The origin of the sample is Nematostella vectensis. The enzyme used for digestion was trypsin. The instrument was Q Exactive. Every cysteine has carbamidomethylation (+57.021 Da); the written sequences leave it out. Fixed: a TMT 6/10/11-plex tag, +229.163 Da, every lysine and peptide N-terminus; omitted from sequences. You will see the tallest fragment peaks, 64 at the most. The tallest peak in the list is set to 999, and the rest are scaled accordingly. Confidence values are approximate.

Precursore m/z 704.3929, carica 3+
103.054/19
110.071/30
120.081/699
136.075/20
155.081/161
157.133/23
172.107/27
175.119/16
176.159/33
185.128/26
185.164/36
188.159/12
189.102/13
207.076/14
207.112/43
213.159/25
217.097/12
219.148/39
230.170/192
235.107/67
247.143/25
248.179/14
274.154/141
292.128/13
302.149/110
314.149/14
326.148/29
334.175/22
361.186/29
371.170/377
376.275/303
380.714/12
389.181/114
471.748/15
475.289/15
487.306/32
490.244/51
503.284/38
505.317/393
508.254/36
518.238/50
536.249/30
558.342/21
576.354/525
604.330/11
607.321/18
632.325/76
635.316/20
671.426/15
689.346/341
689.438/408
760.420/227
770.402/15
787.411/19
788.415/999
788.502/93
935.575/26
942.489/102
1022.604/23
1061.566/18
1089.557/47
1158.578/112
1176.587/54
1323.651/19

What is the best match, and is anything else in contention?
CIEGVPGFSFVLAEK - 99%

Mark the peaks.
F immonium 120.081
internal PG 155.081
internal LA-CO 157.133
internal LA 185.128
internal VL-CO 185.164
internal FS-CO 207.112
internal VL 213.159
internal FS-H2O 217.097
internal FV-CO 219.148
tag ion 230.170
internal FS 235.107
internal FV 247.143
internal GFS 292.128
internal PGF 302.149
internal SFV 334.175
y_1 376.275
internal PGFS 389.181
a_2 475.289
y_2-H2O 487.306
b_2 503.284
y_2 505.317
internal PGFSF 536.249
y_3-H2O 558.342
y_3 576.354
a_3 604.330
b_3 632.325
internal PGFSFV 635.316
y_4-H2O 671.426
b_4 689.346
y_4 689.438
a_5 760.420
b_5-H2O 770.402
b_5 788.415
y_5 788.502
y_6 935.575
b_7 942.489
y_7 1022.604
a_8 1061.566
b_8 1089.557
b_9-H2O 1158.578
b_9 1176.587
b_10 1323.651

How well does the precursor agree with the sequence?
theoretical_mz=704.3919; error=+1.4 ppm.